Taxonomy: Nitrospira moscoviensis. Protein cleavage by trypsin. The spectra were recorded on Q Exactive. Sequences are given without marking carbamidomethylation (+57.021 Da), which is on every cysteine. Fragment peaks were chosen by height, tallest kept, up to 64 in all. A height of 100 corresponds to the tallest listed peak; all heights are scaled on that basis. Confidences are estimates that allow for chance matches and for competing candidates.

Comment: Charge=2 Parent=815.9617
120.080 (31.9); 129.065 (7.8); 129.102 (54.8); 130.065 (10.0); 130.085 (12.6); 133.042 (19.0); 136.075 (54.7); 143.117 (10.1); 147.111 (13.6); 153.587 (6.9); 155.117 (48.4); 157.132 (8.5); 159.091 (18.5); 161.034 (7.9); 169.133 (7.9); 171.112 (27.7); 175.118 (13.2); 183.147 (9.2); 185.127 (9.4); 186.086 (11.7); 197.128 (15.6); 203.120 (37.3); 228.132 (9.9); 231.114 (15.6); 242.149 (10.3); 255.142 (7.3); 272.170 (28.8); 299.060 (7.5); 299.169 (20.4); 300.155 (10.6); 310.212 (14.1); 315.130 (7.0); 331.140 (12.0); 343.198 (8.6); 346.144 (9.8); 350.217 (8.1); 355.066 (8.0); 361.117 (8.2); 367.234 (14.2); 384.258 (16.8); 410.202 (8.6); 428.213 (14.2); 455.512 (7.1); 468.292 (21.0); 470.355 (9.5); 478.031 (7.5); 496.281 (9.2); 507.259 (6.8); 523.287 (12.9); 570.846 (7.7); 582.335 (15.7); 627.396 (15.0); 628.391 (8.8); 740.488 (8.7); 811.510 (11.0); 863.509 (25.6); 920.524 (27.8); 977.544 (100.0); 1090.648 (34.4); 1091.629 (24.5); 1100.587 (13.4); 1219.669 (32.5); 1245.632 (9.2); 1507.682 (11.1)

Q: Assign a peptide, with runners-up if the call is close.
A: AGLGLEIGGPAINPVPR
Confidence: 0.99

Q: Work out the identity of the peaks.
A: {"b2": 129.065, "y1": 175.118, "GLG internal": 228.132, "b3": 242.149, "y2-NH3": 255.142, "y2": 272.170, "b4": 299.169, "GLE internal": 300.155, "y4": 468.292, "b6-H2O": 523.287, "y5": 582.335, "y8": 863.509, "y9": 920.524, "y10": 977.544, "y12": 1219.669}

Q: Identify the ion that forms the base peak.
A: The peak at m/z 977.544 is the ion y10, which here means the last 10 residues (GGPAINPVPR), charge 1+.

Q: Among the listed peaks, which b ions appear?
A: b2, b3 and b4.